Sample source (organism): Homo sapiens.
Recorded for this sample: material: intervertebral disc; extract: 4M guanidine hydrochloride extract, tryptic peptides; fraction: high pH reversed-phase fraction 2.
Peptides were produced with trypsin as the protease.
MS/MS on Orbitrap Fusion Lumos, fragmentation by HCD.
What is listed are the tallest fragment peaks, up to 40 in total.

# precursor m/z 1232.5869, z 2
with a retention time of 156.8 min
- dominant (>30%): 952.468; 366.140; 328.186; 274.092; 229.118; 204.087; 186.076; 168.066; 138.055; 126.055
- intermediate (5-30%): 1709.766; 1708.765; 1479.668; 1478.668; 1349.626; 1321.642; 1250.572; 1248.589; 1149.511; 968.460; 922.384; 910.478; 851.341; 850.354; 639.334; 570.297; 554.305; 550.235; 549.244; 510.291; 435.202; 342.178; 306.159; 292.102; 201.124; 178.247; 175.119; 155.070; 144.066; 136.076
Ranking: {"DLVVTEVTEETVNLAWDN[+0.9840]EMR": "98%"}
Molecular formula: C105H166N26O40S
Precursor error: +4.8 ppm
Cleavages seen: 13 of 20
Protein's organism: Homo sapiens
Fragment assignments: 175.119 -> y1, 201.124 -> a2, 229.118 -> b2, 306.159 -> y2, 328.186 -> b3, 435.202 -> y3, 510.291 -> b5-H2O, 550.235 -> y4, 639.334 -> b6-H2O, 851.341 -> y6, 922.384 -> y7, 1149.511 -> y9, 1248.589 -> y10, 1349.626 -> y11, 1478.668 -> y12, 1479.668 -> y12 13C, 1708.765 -> y14, 1709.766 -> y14 13C